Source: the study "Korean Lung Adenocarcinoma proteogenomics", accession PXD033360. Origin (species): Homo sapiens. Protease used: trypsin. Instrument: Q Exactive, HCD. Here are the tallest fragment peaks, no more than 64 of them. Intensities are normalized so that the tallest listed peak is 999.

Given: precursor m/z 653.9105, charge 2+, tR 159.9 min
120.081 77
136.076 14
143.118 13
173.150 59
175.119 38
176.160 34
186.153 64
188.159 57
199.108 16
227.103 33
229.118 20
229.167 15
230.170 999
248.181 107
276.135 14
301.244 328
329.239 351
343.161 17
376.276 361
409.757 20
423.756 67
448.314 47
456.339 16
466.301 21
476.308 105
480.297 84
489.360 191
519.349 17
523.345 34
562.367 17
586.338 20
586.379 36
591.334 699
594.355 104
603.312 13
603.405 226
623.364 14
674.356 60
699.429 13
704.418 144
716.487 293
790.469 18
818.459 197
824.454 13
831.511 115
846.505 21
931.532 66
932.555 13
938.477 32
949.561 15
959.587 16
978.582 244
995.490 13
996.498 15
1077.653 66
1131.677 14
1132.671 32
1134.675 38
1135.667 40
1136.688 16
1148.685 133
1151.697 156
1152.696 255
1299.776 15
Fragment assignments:
  376.28 y1
  489.36 y2
  603.41 y3
  716.49 y4
  831.51 y5
  978.58 y6
  329.24 b1
  476.31 b2
  591.33 b3
  704.42 b4
  818.46 b5
  586.38 y3-NH3
  301.24 a1
  448.31 a2
  790.47 a5
  229.12 internal DI
  343.16 internal DIN
  120.08 Imm-F
  230.17 tag ion
Best hit: (tmt)-VFDINLK(tmt) (confident)
Modified residues: a TMT 6/10/11-plex tag on the N-terminus and a TMT 6/10/11-plex tag on K7
Elemental formula: C56[13C]8H105N11[15N]2O15
Error: +0.2 ppm
Species: Homo sapiens
Precursor neutral mass: 1305.806 Da
Stretches of unproven order: none